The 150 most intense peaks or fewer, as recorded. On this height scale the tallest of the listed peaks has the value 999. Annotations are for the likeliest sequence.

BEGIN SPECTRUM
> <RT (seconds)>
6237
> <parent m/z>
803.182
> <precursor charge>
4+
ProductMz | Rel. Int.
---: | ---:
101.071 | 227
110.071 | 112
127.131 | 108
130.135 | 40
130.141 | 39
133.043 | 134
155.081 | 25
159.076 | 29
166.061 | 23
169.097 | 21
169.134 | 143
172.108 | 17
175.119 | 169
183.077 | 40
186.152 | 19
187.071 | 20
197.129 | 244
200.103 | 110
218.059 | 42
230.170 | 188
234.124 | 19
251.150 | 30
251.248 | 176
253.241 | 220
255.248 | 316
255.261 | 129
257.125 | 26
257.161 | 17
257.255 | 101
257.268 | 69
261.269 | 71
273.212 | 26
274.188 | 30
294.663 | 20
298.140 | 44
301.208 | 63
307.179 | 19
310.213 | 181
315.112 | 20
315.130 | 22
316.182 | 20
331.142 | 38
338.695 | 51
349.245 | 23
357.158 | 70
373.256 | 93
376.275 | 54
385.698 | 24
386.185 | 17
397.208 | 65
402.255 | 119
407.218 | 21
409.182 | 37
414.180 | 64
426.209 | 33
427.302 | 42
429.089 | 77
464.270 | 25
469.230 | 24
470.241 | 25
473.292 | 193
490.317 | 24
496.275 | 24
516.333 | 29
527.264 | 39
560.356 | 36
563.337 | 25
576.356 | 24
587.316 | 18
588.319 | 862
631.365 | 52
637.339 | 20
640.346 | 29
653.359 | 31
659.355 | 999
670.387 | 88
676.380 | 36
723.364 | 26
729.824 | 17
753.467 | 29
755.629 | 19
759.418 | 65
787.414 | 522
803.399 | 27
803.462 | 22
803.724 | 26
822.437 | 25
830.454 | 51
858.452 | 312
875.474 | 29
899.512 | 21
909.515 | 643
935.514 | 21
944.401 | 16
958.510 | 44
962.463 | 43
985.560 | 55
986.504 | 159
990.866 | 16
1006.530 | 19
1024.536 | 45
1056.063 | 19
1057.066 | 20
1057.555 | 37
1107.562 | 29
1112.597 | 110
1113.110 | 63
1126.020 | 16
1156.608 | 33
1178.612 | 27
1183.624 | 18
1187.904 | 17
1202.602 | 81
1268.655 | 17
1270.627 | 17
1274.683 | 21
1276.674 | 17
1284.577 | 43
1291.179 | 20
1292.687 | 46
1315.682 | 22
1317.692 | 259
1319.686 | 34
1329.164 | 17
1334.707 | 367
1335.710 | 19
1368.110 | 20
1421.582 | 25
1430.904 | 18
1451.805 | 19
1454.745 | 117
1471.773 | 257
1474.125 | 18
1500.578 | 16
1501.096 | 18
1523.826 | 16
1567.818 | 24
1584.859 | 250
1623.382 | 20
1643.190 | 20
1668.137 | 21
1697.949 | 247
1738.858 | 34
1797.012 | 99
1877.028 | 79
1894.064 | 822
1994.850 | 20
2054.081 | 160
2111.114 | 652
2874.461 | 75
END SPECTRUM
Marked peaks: 101.071 [imm(Q)] | 110.071 [imm(H)] | 127.131 [tag reporter] | 130.135 [tag reporter] | 130.141 [tag reporter] | 133.043 [imm(C(cam))] | 155.081 [int(PG)] | 159.076 [int(AN[Deamidated]-CO)] | 169.097 [int(PA)] | 169.134 [int(PV-CO)] | 172.108 [int(AQ-CO)] | 175.119 [y1+] | 187.071 [int(AN[Deamidated])] | 197.129 [int(PV)] | 200.103 [int(AQ)] | 218.059 [int(GC[Carbamidomethyl])] | 230.170 [whole tag] | 251.150 [int(IH)] | 257.161 [y2-NH3+] | 273.212 [a1+] | 274.188 [y2+] | 298.140 [int(PAE)] | 301.208 [b1+] | 310.213 [int(PVI)] | 315.112 [int(GC[Carbamidomethyl]P)] | 315.130 [int(N[Deamidated]AQ)] | 331.142 [int(LGC[Carbamidomethyl])] | 357.158 [int(C[Carbamidomethyl]PV)] | 373.256 [y3+] | 397.208 [int(PAEV)] | 402.255 [b2+] | 414.180 [int(GC[Carbamidomethyl]PV)] | 426.209 [int(PGRD)] | 470.241 [int(C[Carbamidomethyl]PVI)] | 473.292 [b3+] | 496.275 [int(PAEVV)] | 560.356 [int(PVIIH)] | 588.319 [b4+] | 631.365 [a5+] | 653.359 [y6-NH3+] | 659.355 [b5+] | 670.387 [y6+] | 759.418 [a6+] | 787.414 [b6+] | 830.454 [a7+] | 858.452 [b7+] | 909.515 [y9+] | 958.510 [a8+] | 986.504 [b8+] | 1006.530 [y10-H2O+] | 1024.536 [y10+] | 1056.063 [y20++] | 1112.597 [y21++] | 1156.608 [b10+] | 1317.692 [y13-NH3+] | 1334.707 [y13+] | 1335.710 [y13+ isotope] | 1454.745 [y14-NH3+] | 1471.773 [y14+] | 1584.859 [y15+] | 1697.949 [y16+] | 1797.012 [y17+] | 1877.028 [y18-NH3+] | 1894.064 [y18+] | 2054.081 [y19+] | 2111.114 [y20+]
Hits:
1. [TMT6plex]-ATAN[Deamidated]AQAQLGC[Carbamidomethyl]PVIIHPGRDPAAPAEVVR: 0.99
PTMs: a TMT 6/10/11-plex tag on the N-terminus, deamidation on N4 and carbamidomethylation on C11; Calculated mass: 3208.6978 Da; Explained intensity: 76%; Backbone bonds with an ion: 22 of 28; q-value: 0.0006; Protein: N-acetyltaurine hydrolase (A0A3Q2EGX4); Observed mass: 3208.699 Da; Residues whose order the peaks leave open: P17-R19, P21-A23, P24-E26

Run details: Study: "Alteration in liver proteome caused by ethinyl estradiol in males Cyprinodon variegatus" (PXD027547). Sample: Cyprinodon variegatus. The digest was prepared with trypsin. Which instrument? LTQ Orbitrap Elite.